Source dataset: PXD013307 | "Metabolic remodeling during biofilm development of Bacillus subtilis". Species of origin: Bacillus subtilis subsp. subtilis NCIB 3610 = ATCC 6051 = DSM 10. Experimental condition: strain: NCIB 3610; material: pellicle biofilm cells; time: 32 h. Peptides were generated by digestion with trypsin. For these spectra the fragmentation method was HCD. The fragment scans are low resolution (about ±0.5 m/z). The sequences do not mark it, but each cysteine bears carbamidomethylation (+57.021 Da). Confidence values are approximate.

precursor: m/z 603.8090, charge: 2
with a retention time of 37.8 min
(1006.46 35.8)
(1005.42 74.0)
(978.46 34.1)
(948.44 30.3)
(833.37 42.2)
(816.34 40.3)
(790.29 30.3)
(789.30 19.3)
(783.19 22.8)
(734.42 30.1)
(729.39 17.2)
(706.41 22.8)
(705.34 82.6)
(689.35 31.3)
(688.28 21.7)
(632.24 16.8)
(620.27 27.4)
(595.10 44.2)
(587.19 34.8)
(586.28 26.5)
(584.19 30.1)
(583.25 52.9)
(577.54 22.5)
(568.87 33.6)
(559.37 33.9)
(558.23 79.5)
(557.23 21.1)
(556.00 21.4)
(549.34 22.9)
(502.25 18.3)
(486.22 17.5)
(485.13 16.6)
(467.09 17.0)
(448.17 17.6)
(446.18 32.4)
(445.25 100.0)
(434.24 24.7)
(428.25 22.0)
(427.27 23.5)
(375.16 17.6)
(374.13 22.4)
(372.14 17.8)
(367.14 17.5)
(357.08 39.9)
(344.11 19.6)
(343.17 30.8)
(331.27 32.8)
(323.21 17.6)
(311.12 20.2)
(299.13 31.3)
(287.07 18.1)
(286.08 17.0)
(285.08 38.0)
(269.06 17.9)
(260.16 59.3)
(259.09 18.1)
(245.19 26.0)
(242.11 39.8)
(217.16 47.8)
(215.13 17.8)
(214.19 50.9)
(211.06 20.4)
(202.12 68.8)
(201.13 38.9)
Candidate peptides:
1. SNGDQFINALK | secure, 99%
Molecular formula: C52H83N15O18
Precursor mass error: -0.5 ppm
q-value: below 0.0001
Species: Bacillus subtilis
Measured neutral mass: 1205.603 Da
Residues whose order the peaks leave open: S1-N2, L10-K11
Marked peaks:
202.12,b2
242.11,y2-H2O or b3-NH3
259.09,b3
260.16,y2
331.27,y3
357.08,b4-NH3
374.13,b4
427.27,y4-H2O
445.25,y4
446.18,y4 M+1
485.13,b5-NH3
502.25,b5
558.23,y5
559.37,y5 M+1
595.10,p-H2O(2+)
632.24,b6-NH3
688.28,y6-NH3
705.34,y6
706.41,y6 M+1
833.37,y7
948.44,y8
1005.42,y9
1006.46,y9 M+1